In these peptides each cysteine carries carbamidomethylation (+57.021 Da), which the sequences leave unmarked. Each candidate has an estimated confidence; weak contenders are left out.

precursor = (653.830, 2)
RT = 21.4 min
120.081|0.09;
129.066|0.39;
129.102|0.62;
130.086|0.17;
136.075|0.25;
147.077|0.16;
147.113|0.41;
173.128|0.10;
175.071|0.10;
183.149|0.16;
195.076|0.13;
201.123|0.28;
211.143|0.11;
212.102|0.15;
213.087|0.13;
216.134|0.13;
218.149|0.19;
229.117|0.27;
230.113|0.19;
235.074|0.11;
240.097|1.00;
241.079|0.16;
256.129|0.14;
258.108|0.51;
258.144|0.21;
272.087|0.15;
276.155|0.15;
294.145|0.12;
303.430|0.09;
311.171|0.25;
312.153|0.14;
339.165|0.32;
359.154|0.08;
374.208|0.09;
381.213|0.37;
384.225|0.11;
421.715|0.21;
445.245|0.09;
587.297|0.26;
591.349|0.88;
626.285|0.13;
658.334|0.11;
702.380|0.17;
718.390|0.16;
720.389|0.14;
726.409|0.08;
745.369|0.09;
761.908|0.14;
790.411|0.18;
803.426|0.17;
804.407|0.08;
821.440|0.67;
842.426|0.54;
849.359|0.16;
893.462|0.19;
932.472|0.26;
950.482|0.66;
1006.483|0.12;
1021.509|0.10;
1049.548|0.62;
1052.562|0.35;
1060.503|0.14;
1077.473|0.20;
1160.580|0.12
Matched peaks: 240.097 b2-H2O | 591.349 y5 | 821.440 y7 | 950.482 y8 | 129.102 y1-H2O | 1049.548 y9 | 258.108 b2 | 147.113 y1 | 381.213 y3 | 339.165 b3-H2O | 201.123 y2-NH3 | 229.117 int. VE | 932.472 y8-H2O | 136.075 imm(Y) | 218.149 y2 | 230.113 a2 | 702.380 y6-H2O | 803.426 y7-H2O | 130.086 y1-NH3 | 183.149 int. PI-CO | 241.079 b2-NH3 | 720.389 y6 | 1160.580 y10-NH3 | 211.143 int. PI | 374.208 int. PIY | 445.245 int. PIYA | 804.407 y7-NH3
Putative IDs:
#1 EQVETEPIYAK (0.99)
Molecular formula: C58H91N13O21
Intensity explained: 59%
Bond coverage: 8 of 10
Measured neutral mass: 1305.645 Da

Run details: Digestion enzyme: trypsin. Spectra were acquired by HCD fragmentation.